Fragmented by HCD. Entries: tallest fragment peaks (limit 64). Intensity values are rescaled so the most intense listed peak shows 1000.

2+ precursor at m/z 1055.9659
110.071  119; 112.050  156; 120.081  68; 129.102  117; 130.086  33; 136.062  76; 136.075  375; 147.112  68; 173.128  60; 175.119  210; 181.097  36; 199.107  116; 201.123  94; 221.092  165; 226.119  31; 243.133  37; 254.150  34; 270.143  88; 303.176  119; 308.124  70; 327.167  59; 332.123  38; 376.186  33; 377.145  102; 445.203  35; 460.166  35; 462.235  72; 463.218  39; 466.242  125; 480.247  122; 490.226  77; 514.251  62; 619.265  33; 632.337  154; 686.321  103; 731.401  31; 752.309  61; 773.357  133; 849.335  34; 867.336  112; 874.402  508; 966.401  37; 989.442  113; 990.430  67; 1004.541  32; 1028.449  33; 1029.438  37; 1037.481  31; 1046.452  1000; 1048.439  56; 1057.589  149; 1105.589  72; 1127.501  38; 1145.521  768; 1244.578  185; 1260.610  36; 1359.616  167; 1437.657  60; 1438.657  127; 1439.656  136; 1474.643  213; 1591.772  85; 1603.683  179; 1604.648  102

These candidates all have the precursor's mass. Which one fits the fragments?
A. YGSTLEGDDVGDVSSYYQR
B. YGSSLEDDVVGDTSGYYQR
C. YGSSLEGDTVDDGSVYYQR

Option B.

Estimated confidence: near certain
Annotated peaks: 136.075 (immonium Y), 173.128 (int. SL-CO), 175.119 (y1), 201.123 (int. SL), 221.092 (b2), 243.133 (int. LE), 303.176 (y2), 308.124 (b3), 377.145 (b4-H2O), 466.242 (y3), 490.226 (b5-H2O), 619.265 (b6-H2O), 686.321 (y5), 752.309 (b7), 773.357 (y6), 867.336 (b8), 874.402 (y7), 966.401 (b9), 1028.449 (y9-H2O), 1046.452 (y9), 1127.501 (y10-H2O), 1145.521 (y10), 1244.578 (y11), 1359.616 (y12), 1474.643 (y13), 1603.683 (y14)